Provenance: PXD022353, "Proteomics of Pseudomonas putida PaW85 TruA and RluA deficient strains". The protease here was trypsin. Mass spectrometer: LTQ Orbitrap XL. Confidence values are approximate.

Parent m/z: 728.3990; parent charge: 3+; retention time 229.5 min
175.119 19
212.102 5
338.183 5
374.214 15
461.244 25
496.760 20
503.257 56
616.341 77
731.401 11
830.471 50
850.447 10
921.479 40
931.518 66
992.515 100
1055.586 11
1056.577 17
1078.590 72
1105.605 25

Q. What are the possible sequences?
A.
#1 IIHAADATGAAIFTTLLEQAR	0.99

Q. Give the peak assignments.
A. 175.119 (y1), 374.214 (y3), 503.257 (y4), 616.341 (y5), 830.471 (y7), 931.518 (y8), 1078.590 (y9), 850.447 (b9), 921.479 (b10), 461.244 (b10^2), 992.515 (b11), 496.760 (b11^2), 1105.605 (b12)

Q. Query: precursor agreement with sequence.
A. The error is +0.3 ppm, given a calculated m/z of 728.3988.

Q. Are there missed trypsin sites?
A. Zero.